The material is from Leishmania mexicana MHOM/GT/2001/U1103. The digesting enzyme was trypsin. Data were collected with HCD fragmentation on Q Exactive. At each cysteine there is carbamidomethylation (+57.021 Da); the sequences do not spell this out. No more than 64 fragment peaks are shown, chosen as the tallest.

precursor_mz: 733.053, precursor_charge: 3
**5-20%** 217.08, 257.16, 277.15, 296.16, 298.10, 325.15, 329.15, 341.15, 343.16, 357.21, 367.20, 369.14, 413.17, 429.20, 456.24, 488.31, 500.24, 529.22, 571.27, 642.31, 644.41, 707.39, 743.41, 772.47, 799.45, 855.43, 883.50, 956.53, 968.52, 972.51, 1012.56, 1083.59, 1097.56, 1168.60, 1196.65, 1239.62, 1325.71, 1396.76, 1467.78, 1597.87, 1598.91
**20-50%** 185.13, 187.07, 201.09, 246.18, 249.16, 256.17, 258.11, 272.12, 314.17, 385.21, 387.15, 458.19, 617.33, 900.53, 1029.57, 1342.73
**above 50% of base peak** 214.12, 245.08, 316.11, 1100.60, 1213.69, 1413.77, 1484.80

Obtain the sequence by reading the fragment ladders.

Precursor m/z 733.053 at 3+ works out to 2196.137 Da neutral mass.

y series, read from the C-terminus, beginning at water plus a proton (19.018):
y2 246.18: +227.16 = a gap that could be K + V
y4 488.31: +242.13 = a gap that could be E + L/I, or K + N
y5 644.41: +156.10 = R
y6 772.47: +128.06 = Q
y7 900.53: +128.06 = Q
y8 1029.57: +129.04 = E
y9 1100.60: +71.03 = A
y10 1213.69: +113.09 = L/I
y11 1342.73: +129.04 = E
y12 1413.77: +71.04 = A
y13 1484.80: +71.03 = A
y14 1597.87: +113.07 = L/I
MH+ exceeds the last y ion by 599.27, corresponding to an unread stretch

With a proton (1.007) as the starting point, the b ladder from the N-terminus reads:
b? 214.12: +213.11 = a gap that could be G + R, or N + V
b? 529.22: +315.10 = an unread stretch
b? 855.43: +326.21 = an unread stretch
b? 1097.56: +242.13 = a gap that could be E + L/I, or K + N

Across the two ladders, b 529.22 to the complement of y 1597.87: 71.06 = A

That gives [213.11 Da][315.10 Da]ALAAELAEQQR[242.13 Da][227.16 Da]; these steps do not settle the rest. Each L may be isoleucine.

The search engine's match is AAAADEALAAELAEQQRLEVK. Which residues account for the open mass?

213.11: AAA, 213.111 by calculation
315.10: ADE, 315.107 by calculation
242.13: LE, 242.127 by calculation
227.16: VK, 227.163 by calculation
The whole peptide comes to 2196.139 Da, against 2196.137 measured.

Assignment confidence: 99%
Marked peaks:
316.11 internal ADE
214.12 b3
1100.60 y9
1413.77 y12
245.08 internal DE
1484.80 y13
1213.69 y10
1029.57 y8
387.15 internal AADE
1342.73 y11
201.09 internal EA
258.11 internal EQ
900.53 y7
272.12 internal AAE
246.18 y2
185.13 internal AL
256.17 internal ALA
314.17 internal EAL
385.21 internal EALA
187.07 internal AD
644.41 y5
772.47 y6
429.20 internal DEAL
298.10 internal ADE-H2O
357.21 y3-H2O
855.43 b10
1597.87 y14
1083.59 y9-NH3
1196.65 y10-NH3
883.50 y7-NH3
296.16 internal EAL-H2O
1325.71 y11-NH3
1097.56 b12
329.15 internal AEQ
707.39 y12++
217.08 internal DE-CO
799.45 y14++
529.22 b6
1467.78 y13-NH3
488.31 y4